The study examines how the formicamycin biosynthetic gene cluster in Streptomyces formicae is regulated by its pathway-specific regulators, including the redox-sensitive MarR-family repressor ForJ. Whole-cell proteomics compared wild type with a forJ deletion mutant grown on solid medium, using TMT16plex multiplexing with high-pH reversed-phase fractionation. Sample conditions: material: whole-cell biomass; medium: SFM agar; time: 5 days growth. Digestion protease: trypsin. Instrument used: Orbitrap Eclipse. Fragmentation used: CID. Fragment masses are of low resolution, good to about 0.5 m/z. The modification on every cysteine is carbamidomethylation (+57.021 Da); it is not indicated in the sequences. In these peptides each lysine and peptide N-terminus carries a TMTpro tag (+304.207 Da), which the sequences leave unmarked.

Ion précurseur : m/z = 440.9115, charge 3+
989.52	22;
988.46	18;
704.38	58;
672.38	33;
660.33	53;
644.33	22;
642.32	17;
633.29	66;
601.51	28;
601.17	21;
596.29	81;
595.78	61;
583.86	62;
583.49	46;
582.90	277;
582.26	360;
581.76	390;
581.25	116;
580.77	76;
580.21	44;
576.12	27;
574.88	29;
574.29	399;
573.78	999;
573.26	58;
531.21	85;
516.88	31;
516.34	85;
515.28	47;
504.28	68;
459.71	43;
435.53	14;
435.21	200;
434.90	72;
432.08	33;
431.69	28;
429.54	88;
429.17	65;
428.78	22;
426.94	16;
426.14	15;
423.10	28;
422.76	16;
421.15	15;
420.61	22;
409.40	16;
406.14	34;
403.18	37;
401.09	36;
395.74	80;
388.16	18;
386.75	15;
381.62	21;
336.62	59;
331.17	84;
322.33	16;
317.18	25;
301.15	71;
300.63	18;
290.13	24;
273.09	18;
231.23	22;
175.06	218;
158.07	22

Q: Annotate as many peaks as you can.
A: y1-NH3+ = 158.07; y1+ = 175.06; y2+ = 290.13; b3++ or y5++ = 331.17; y3+ = 403.18; prec-H2O+++ = 435.21; b5++ = 459.71; a2+ = 504.28; b2-NH3+ = 515.28; b6++ = 516.34; y4+ = 531.21; b7++ = 573.78; b3-NH3+ = 644.33; y5+ = 660.33

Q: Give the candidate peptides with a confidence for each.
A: RAEEQLDR
Certainty: 0.99
Also possible: n/a

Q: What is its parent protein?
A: Universal stress protein family (KY5_7544c, A0A291QLY5), residues 207 to 214.